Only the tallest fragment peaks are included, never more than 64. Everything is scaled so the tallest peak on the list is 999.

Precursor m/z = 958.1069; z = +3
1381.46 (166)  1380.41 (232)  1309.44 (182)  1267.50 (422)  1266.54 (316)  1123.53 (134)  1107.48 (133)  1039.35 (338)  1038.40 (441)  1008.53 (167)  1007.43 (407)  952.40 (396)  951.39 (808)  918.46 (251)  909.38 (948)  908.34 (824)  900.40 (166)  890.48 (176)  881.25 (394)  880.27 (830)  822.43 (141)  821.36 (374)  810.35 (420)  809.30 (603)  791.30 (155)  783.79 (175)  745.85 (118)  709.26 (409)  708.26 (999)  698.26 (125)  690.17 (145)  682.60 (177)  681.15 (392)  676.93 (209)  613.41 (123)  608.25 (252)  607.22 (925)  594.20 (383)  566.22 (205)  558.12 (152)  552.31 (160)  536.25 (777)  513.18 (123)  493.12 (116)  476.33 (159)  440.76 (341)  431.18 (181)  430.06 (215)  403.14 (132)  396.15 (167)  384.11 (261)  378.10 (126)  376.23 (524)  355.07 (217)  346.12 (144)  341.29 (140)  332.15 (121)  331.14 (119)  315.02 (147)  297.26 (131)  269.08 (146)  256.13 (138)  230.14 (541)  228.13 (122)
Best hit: (+229.16)-GGSYSQAASSDS(+79.97)AQGSDVSLTAC(+57.02)K(+229.16)
Match probability: 0.55
Lower-ranked matches: (+229.16)-GGSYSQAASS(+79.97)DSAQGSDVSLTAC(+57.02)K(+229.16) - 0.20; (+229.16)-GGSYSQAASSDSAQGS(+79.97)DVSLTAC(+57.02)K(+229.16) - 0.15; (+229.16)-GGSYSQAAS(+79.97)SDSAQGSDVSLTAC(+57.02)K(+229.16) - 0.05
Observed mass: 2871.299 Da
Annotation, assuming the first:
1381.46 (166) [?]  1380.41 (232) [?]  1309.44 (182) [b12-98]  1267.50 (422) [?]  1266.54 (316) [y10]  1123.53 (134) [?]  1107.48 (133) [b10-18]  1039.35 (338) [b9 M+1]  1038.40 (441) [b9]  1008.53 (167) [y7 M+1]  1007.43 (407) [y7]  952.40 (396) [b8 M+1]  951.39 (808) [b8]  918.46 (251) [?]  909.38 (948) [?]  908.34 (824) [y6]  900.40 (166) [?]  890.48 (176) [y6-18]  881.25 (394) [b7 M+1]  880.27 (830) [b7]  822.43 (141) [y5 M+1]  821.36 (374) [y5]  810.35 (420) [?]  809.30 (603) [b6]  791.30 (155) [b6-18]  783.79 (175) [b15-98^2+]  745.85 (118) [?]  709.26 (409) [y4 M+1]  708.26 (999) [y4]  698.26 (125) [?]  690.17 (145) [?]  682.60 (177) [?]  681.15 (392) [b5]  676.93 (209) [?]  613.41 (123) [?]  608.25 (252) [y3 M+1]  607.22 (925) [y3]  594.20 (383) [b4]  566.22 (205) [a4]  558.12 (152) [?]  552.31 (160) [?]  536.25 (777) [y2]  513.18 (123) [?]  493.12 (116) [?]  476.33 (159) [b8^2+]  440.76 (341) [?]  431.18 (181) [?]  430.06 (215) [?]  403.14 (132) [a3]  396.15 (167) [?]  384.11 (261) [?]  378.10 (126) [?]  376.23 (524) [y1]  355.07 (217) [?]  346.12 (144) [?]  341.29 (140) [?]  332.15 (121) [?]  331.14 (119) [?]  315.02 (147) [?]  297.26 (131) [?]  269.08 (146) [?]  256.13 (138) [?]  230.14 (541) [?]  228.13 (122) [?]

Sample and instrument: The sample comes from Homo sapiens. Recorded for this sample: material: liver biopsy; clinical group: chronic hepatitis C virus infection; treatment: before and after direct-acting antiviral therapy mixed in TMT plex. Instrument: Orbitrap Fusion. Fragment tolerance: 0.5 m/z.